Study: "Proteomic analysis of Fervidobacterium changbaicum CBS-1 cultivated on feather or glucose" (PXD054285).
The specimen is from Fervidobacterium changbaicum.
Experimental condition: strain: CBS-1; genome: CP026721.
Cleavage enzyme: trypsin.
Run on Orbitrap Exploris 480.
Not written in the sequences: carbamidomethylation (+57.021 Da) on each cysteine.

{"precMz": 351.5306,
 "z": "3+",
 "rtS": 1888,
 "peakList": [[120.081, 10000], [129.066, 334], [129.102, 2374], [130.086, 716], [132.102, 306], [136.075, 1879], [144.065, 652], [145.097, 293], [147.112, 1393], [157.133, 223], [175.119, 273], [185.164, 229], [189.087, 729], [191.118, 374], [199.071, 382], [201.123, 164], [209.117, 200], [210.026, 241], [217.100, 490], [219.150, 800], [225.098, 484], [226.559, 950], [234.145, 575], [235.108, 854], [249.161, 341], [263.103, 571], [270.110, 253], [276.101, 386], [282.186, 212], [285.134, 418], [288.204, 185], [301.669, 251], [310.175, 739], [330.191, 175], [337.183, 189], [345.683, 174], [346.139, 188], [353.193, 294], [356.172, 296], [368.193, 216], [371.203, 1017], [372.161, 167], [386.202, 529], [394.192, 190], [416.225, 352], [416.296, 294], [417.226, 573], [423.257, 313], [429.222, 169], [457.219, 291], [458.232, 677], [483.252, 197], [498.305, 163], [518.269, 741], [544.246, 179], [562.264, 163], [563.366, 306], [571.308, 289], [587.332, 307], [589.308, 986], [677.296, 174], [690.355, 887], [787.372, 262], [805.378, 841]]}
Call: GAKEPFLYK (confidence 99%)
Monoisotopic mass: 1051.5702 Da
Mass error: -0.2 ppm
Matched intensity: 47%
Backbone bonds with an ion: 6 of 8
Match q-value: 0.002
Organism: Fervidobacterium changbaicum
Order not fixed by the main ion series: G1-A2, K3-E4
Peak annotations: 147.112 y(1), 310.175 y(2), 423.257 y(3), 129.066 b(2), 386.202 b(4), 483.252 b(5), 129.102 y(1)-H2O, 130.086 y(1)-NH3, 120.081 b(3)-H2O++, 368.193 b(4)-H2O, 136.075 immonium Y